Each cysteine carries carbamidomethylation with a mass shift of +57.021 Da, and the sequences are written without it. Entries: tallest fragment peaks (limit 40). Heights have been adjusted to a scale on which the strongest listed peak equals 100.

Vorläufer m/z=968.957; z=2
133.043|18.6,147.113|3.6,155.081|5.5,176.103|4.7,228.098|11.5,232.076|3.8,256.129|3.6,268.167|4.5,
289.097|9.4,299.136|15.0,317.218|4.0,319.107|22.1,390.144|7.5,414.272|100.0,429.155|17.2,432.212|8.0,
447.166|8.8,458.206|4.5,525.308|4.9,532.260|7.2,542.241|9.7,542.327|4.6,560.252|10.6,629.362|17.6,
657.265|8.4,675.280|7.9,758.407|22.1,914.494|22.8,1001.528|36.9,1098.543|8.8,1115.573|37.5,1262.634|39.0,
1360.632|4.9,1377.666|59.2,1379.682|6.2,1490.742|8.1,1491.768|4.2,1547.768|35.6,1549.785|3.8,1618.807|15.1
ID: TGCAGLDFNSGVESQPGIK
Estimated confidence: firm, 99%
Monoisotopic mass: 1935.8996 Da; Matched intensity: 91%; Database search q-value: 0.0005; Order not shown by the fragments: T1-C3, G11-V12, G17-I18
Annotated peaks: 147.11: y1; 317.22: y3; 414.27: y4; 542.33: y5; 629.36: y6; 758.41: y7; 914.49: y9; 1001.53: y10; 1115.57: y11; 1262.63: y12; 1377.67: y13; 1490.74: y14; 1547.77: y15; 1618.81: y16; 319.11: b3; 390.14: b4; 447.17: b5; 560.25: b6; 675.28: b7; 525.31: y5-NH3; 1098.54: y11-NH3; 1360.63: y13-NH3; 429.16: b5-H2O; 542.24: b6-H2O; 657.27: b7-H2O; 532.26: a6; 155.08: int. PG; 232.08: int. CA; 268.17: int. PGI; 289.10: int. GCA; 133.04: Imm-C(cam); 1491.77: y14+i

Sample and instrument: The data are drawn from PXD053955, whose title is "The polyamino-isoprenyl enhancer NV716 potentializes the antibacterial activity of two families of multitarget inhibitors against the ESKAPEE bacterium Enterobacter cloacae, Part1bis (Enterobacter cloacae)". This sample is of Enterobacter cloacae origin. Conditions of this sample: strain: ATCC 23355; material: cell lysate; extract: streptavidin enrichment of click-labelled proteins. Peptides were generated by digestion with trypsin. The instrument was Q Exactive Plus. Note that fragments of known charge are reported as if singly charged.